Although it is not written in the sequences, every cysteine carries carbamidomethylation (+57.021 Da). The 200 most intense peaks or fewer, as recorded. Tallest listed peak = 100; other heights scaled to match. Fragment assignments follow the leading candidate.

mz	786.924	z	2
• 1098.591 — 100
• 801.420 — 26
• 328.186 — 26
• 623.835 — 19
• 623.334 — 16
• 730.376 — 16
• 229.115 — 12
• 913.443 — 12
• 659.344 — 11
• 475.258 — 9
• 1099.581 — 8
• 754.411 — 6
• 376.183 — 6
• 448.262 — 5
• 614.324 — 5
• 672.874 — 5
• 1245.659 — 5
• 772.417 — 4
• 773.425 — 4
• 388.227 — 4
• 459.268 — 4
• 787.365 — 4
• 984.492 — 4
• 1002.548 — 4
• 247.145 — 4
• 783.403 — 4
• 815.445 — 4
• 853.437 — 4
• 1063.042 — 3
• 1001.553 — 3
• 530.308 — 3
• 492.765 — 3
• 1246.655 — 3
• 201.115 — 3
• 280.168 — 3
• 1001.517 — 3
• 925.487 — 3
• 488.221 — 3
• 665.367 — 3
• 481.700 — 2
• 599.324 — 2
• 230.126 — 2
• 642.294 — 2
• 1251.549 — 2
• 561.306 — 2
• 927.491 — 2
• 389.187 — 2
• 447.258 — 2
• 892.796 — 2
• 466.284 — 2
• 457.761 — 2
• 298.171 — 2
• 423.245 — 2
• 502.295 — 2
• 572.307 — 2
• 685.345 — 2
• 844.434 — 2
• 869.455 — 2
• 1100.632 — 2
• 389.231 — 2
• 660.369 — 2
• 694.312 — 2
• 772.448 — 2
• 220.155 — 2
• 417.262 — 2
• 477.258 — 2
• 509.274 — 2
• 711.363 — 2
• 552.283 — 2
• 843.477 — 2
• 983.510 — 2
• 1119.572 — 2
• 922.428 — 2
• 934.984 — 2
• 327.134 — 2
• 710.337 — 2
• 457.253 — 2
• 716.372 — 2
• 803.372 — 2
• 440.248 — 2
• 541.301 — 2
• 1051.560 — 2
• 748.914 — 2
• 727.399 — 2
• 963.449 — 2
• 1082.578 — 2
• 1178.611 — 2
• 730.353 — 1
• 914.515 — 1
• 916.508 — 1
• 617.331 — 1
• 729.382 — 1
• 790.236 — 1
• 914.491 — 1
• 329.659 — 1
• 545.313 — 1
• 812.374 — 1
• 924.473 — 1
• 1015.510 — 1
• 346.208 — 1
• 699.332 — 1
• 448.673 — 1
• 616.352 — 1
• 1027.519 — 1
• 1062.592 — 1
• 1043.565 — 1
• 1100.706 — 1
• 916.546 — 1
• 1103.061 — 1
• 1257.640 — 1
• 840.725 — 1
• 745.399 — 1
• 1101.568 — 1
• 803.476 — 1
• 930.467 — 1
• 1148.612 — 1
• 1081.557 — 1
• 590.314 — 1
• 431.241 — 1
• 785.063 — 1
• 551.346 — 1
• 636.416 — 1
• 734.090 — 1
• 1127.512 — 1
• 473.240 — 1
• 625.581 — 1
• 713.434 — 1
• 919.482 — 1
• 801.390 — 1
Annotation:
y12 1098.591
y9 801.420
b3 328.186
y13(2+) M+1 623.835
y13(2+) 623.334
y8 730.376
b2 229.115
b6 659.344
b4 475.258
b7-H2O 754.411
y13-H2O(2+) 614.324
y14(2+) 672.874
y13 1245.659
b7 772.417
b7 M+1 773.425
y4 388.227
y5 459.268
y11-NH3 984.492
y11 M+1 1002.548
int. VF 247.145
y9-H2O 783.403
y11 1001.553
y6 530.308
y11-NH3(2+) 492.765
y13 M+1 1246.655
a4 447.258
y10(2+) 457.761
b5 572.307
y4 M+1 389.231
b8 843.477
y11-H2O 983.510
b4-H2O 457.253
int. PSLAA 440.248
y10 914.515
b9 914.491
y12-NH3 1081.557
int. EVFP 473.240
Peptide call: VEVFPSLAAEAAAAAR - confident
Modifications: none | Formula: C70H113N19O22 | Theoretical neutral mass: 1571.8308 Da | Backbone bonds with an ion: 11 of 15 | Protein's organism: Caulobacter vibrioides | Residues whose order the peaks leave open: V1-E2, A13-R16

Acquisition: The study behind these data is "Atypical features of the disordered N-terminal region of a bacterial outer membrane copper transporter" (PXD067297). This sample is of Caulobacter vibrioides NA1000 origin. Recorded for this sample: strain: NA1000; medium: PYE. The proteins were cleaved with trypsin. Run on timsTOF Pro.